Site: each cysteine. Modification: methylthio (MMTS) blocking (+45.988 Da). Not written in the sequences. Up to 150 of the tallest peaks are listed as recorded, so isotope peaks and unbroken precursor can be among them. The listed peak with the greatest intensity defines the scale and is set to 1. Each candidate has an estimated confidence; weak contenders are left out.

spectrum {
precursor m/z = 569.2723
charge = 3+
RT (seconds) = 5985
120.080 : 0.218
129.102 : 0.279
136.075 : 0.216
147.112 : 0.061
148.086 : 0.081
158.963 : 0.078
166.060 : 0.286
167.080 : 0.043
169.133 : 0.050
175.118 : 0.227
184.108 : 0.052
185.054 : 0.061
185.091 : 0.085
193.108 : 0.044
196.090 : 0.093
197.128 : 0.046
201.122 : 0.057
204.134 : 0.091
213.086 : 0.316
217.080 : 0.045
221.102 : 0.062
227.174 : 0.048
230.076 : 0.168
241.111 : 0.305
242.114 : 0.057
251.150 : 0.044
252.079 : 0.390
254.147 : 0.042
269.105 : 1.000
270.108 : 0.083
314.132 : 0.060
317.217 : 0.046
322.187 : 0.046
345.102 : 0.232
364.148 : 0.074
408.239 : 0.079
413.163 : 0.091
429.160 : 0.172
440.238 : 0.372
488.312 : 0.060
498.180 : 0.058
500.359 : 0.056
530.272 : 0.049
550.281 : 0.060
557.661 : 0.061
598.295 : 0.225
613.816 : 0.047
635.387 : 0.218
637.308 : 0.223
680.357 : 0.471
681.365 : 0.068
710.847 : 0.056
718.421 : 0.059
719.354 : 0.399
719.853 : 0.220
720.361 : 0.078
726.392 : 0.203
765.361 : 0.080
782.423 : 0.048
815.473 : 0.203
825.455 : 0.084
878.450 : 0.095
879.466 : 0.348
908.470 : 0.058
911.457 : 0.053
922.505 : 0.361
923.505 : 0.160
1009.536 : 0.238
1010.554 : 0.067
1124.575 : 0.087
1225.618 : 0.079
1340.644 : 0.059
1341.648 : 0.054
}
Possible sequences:
1. MHPDTDSPVKEFFR (confidence 0.99)
Mods: none
Molecular formula: C76H112N20O23S
Monoisotopic mass: 1704.7930 Da
Mass error: +1.2 ppm
Matched intensity: 42%
Bonds covered: 11 of 13
Measured neutral mass: 1704.795 Da
Order not shown by the fragments: M1-H2, E11-F12
Labelled peaks:
y1: 175.12
y2: 322.19
y4: 598.30
y5: 726.39
y6: 825.46
y7: 922.51
y8: 1009.54
y9: 1124.58
y10: 1225.62
y11: 1340.64
y12²⁺: 719.35
b2: 269.11
y12-NH3²⁺: 710.85
a2: 241.11
int PDT: 314.13
int PDTD: 429.16
imm. F: 120.08
a2 iso1: 242.11
b2 iso1: 270.11
y12²⁺ iso1: 719.85
y7 iso1: 923.51
y11 iso1: 1341.65

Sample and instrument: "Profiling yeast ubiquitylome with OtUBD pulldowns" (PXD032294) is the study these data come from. Sample organism: Saccharomyces cerevisiae. Experimental condition: material: whole cell lysate, affinity pulldown eluate; medium: YPD; time: mid-exponential phase. Enzyme: trypsin. Recorded on Q Exactive.